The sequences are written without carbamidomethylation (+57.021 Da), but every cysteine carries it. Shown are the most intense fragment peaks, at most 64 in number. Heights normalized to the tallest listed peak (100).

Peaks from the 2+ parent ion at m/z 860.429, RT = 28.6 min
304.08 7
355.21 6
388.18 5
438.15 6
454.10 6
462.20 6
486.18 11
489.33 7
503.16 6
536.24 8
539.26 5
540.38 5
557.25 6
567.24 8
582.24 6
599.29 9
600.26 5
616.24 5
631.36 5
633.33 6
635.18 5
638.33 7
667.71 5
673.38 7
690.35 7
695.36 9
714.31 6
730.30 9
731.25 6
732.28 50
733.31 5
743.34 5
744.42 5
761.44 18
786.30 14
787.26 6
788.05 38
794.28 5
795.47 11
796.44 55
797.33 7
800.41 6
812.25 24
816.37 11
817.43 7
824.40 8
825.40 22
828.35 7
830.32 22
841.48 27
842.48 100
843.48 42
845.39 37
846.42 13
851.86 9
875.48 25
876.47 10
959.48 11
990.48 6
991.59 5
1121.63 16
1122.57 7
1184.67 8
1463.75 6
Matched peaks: 536.24: y4; 761.44: y6; 875.48: y7; 438.15: y7++; 990.48: y8; 1121.63: y9; 1463.75: y12; 732.28: y12++; 796.44: y13++; 599.29: b5; 730.30: b6; 845.39: b7; 959.48: b8; 1184.67: b10; 743.34: y6-H2O; 744.42: y6-NH3; 582.24: b5-NH3; 828.35: b7-NH3; 731.25: b6 iso1; 846.42: b7 iso1; 876.47: y7 iso1; 991.59: y8 iso1; 1122.57: y9 iso1
Candidate: KQENVMDNPKFQNK
Probability correct: 99%
Mods: none; Formula: C73H118N22O24S; Intensity explained: 39%; Bonds covered: 7 of 13; Source protein: Peptide/nickel transport system substrate-binding protein (HNR31_003217, A0A7W0C114); Position in protein: 337-350; Species: Thermaerobacillus caldiproteolyticus; Neutral mass: 1718.843 Da; Residues whose order the peaks leave open: E3-V5, P9-K10, F11-K14

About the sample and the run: Derived from Thermaerobacillus caldiproteolyticus. Conditions of this sample: strain: 1A02591; material: culture supernatant (secretome); medium: casein medium (0.3% casein, 0.2% yeast extract, artificial seawater, pH 7.5); time: 12 h growth at 55°C; extract: TCA/acetone precipitated proteins, trypsin digest; genome: JAEILW000000000. Proteolysis: trypsin. Fragmentation: CID; instrument: LTQ Orbitrap Elite. Low-resolution MS/MS; allow 0.5 m/z on fragment masses.